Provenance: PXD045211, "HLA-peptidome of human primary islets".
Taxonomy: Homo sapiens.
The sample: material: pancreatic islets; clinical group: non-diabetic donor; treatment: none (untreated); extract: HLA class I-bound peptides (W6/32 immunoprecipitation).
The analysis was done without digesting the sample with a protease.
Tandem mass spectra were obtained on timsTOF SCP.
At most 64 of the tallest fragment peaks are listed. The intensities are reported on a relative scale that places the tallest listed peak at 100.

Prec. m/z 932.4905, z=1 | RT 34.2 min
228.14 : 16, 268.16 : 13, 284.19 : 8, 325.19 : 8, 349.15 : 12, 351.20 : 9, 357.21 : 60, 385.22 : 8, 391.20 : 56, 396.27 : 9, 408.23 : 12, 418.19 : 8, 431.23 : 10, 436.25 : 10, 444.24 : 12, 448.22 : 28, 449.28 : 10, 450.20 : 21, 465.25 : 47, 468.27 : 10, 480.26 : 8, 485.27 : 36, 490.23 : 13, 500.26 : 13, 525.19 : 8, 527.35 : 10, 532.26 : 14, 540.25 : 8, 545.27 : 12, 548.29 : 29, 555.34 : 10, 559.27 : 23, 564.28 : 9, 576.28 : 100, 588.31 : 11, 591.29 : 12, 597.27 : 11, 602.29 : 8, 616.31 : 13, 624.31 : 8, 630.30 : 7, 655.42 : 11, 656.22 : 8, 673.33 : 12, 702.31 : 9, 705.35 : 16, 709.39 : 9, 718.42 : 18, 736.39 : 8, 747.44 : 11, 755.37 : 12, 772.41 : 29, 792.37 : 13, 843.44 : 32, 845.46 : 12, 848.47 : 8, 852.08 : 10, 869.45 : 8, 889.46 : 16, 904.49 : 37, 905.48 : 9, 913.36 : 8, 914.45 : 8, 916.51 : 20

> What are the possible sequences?
#1 NLYGQPVAA (near certain)

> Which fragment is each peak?
268.16 int PVA
325.19 int QPV
349.15 int YGQ
357.21 y4
391.20 b3
448.22 b4
485.27 y5
548.29 a5
576.28 b5
673.33 b6
705.35 y7
755.37 b7-NH3
772.41 b7
843.44 b8

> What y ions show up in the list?
y4, y5 and y7.

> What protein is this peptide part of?
RRP12-like protein (RRP12, Q5JTH9), residues 695 to 703.

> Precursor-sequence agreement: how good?
Calculated m/z 932.4836 implies an error of +7.4 ppm.

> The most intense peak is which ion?
m/z 576.28, ion b5, the first 5 residues (NLYGQ), charge 1+.